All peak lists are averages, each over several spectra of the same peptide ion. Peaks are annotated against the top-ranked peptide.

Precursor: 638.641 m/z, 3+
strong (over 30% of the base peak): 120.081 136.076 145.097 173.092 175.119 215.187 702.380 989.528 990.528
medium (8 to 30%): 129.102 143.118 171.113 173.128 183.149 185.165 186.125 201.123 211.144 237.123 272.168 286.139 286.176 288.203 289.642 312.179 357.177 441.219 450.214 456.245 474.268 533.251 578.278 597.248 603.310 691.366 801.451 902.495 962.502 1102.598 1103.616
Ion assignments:
y1	175.119
immonium Y	136.076
a2	143.118
y4	450.214
b4	357.177
b2	171.113
b3	286.139
y5	597.248
y5-CH4SO	533.251
Top hit: GIDALVVIGGDGSYM[Oxidation]GAM[Oxidation]R
Confidence: fairly high, 90%
Close rivals: none
Modified residues: oxidation on M15 and oxidation on M18 | Elemental formula: C80H132N22O28S2 | Theoretical neutral mass: 1912.9023 Da | Bond coverage: 6 of 18 | From protein: ATP-dependent 6-phosphofructokinase isozyme 1 (pfkA, P0A796) | Taxon: Escherichia coli | Residues the ladder does not order: G1-I2, L5-Y14, G16-M18

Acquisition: Origin (species): Escherichia coli. Fragment ions were generated by HCD.